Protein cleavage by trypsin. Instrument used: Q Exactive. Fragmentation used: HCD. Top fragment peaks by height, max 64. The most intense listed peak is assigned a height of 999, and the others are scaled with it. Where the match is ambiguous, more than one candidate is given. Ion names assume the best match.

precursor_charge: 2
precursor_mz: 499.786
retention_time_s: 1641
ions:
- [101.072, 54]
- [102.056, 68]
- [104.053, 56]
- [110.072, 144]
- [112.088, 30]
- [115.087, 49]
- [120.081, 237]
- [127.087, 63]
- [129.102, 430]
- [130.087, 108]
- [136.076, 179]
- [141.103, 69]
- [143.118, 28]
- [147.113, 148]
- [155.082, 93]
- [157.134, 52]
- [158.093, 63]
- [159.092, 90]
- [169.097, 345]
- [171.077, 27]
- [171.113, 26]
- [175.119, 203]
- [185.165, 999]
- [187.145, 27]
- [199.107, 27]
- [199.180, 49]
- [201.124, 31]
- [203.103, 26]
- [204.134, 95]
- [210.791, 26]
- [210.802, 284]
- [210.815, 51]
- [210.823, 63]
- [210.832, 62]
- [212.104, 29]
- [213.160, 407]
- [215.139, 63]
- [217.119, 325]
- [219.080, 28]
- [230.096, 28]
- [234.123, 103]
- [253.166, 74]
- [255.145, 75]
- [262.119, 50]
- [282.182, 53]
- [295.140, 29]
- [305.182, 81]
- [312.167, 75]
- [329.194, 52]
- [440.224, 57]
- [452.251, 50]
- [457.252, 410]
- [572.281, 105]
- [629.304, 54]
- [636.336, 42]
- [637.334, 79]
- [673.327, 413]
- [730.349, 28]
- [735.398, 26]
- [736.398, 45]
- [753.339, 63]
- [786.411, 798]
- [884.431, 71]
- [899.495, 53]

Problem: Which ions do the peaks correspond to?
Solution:
mz,ion
101.07,Q immonium
112.09,R-NH3 immonium
127.09,int GP-CO
155.08,int GP
158.09,y1-NH3
175.12,y1
185.17,a2
187.15,int IT-CO
213.16,b2
215.14,int IT
255.15,y2-NH3
312.17,y3-NH3
329.19,y3
440.22,y4-NH3
457.25,y4
572.28,y5
673.33,y6
786.41,y7
899.50,y8

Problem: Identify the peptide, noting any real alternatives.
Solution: VIITDQGPR
Confidence in the match: very strong, 99%
Close rivals: none

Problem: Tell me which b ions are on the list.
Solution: b2.